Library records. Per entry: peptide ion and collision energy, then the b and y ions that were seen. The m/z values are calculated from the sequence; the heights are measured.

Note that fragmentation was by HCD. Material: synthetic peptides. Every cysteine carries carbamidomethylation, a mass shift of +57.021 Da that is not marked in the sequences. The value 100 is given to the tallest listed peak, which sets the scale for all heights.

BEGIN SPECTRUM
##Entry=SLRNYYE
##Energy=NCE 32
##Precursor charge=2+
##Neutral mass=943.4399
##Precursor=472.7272
#mass,Relative (%),Ion
148.060,51.0,y(1)
201.123,5.0,b(2)
311.124,15.0,y(2)
317.669,5.0,b(5)²⁺
357.224,8.0,b(3)
471.267,35.0,b(4)
634.331,100.0,b(5)
797.394,32.0,b(6)
END SPECTRUM

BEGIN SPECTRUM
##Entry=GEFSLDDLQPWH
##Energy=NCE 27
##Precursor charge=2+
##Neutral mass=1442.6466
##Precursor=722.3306
#mass,Relative (%),Ion
156.077,19.0,y(1)
187.071,18.0,b(2)
334.140,13.0,b(3)
342.156,6.0,y(2)
421.172,11.0,b(4)
439.209,100.0,y(3)
512.248,2.0,y(8)²⁺
534.256,5.0,b(5)
555.764,1.0,y(9)²⁺
567.267,9.0,y(4)
629.299,12.0,y(10)²⁺
649.283,4.0,b(6)
680.352,11.0,y(5)
764.310,3.0,b(7)
795.378,16.0,y(6)
877.394,6.0,b(8)
910.405,52.0,y(7)
1005.452,7.0,b(9)
1023.489,24.0,y(8)
1110.521,30.0,y(9)
1257.590,7.0,y(10)
END SPECTRUM

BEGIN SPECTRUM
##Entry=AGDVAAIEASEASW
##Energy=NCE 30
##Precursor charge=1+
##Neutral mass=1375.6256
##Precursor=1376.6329
#mass,Relative (%),Ion
205.097,12.0,y(1)
244.093,24.0,b(3)
292.129,12.0,y(2)
343.161,26.0,b(4)
414.198,52.0,b(5)
485.235,100.0,b(6)
598.320,41.0,b(7)
727.362,57.0,b(8)
798.399,51.0,b(9)
885.431,11.0,b(10)
1014.474,9.0,b(11)
END SPECTRUM

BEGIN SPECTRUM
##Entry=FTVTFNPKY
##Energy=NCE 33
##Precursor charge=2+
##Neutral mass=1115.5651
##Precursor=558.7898
#mass,Relative (%),Ion
182.081,11.0,y(1)
249.123,59.0,b(2)
310.176,15.0,y(2)
407.229,98.0,y(3)
521.272,23.0,y(4)
668.340,29.0,y(5)
769.388,87.0,y(6)
868.456,100.0,y(7)
969.504,35.0,y(8)
END SPECTRUM

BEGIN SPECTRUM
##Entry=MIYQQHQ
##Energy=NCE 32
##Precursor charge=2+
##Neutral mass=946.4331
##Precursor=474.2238
#mass,Relative (%),Ion
147.076,12.0,y(1)
245.132,18.0,b(2)
284.135,66.0,y(2)
412.194,24.0,y(3)
540.253,11.0,y(4)
703.316,100.0,y(5)
816.400,19.0,y(6)
END SPECTRUM